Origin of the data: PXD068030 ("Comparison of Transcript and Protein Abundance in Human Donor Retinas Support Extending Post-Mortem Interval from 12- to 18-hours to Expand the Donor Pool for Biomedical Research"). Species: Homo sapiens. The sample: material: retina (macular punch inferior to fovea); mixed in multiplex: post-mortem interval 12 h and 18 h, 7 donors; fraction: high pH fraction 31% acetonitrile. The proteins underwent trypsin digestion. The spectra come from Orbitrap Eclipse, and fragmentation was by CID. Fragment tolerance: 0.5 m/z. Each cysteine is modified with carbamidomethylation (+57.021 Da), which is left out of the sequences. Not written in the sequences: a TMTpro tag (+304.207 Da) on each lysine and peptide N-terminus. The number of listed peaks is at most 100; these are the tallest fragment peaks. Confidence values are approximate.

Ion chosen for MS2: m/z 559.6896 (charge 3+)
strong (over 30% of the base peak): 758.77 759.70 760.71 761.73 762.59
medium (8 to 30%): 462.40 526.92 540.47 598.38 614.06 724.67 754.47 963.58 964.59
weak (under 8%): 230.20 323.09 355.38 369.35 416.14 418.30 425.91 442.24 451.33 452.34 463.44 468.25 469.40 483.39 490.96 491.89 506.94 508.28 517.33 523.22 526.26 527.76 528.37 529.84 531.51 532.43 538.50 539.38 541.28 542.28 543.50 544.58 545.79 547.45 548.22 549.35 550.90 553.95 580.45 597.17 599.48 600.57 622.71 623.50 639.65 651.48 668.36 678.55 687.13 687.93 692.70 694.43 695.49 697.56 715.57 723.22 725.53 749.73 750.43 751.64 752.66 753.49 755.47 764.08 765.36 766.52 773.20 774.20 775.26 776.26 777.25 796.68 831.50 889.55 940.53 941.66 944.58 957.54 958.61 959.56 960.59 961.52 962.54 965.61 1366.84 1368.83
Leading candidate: KGEGVFK [strong]
Modifications: only the fixed ones
Monoisotopic mass: 1676.0443 Da
Share of listed intensity explained: 15%
Cleavages seen: 5 of 6
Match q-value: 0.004
Protein's organism: Homo sapiens
Residues whose order the peaks leave open: G2-E3
Fragment matches: 540.47 is b5²⁺; 462.40 is b3²⁺ or y6-NH3²⁺; 598.38 is y2; 963.58 is b4-NH3; 614.06 is b6²⁺; 754.47 is y4; 962.54 is b4-H2O; 451.33 is y1; 490.96 is b4²⁺; 940.53 is y6; 599.48 is y2 isotope; 697.56 is y3; 755.47 is y4 isotope; 452.34 is y1 isotope; 941.66 is y6 isotope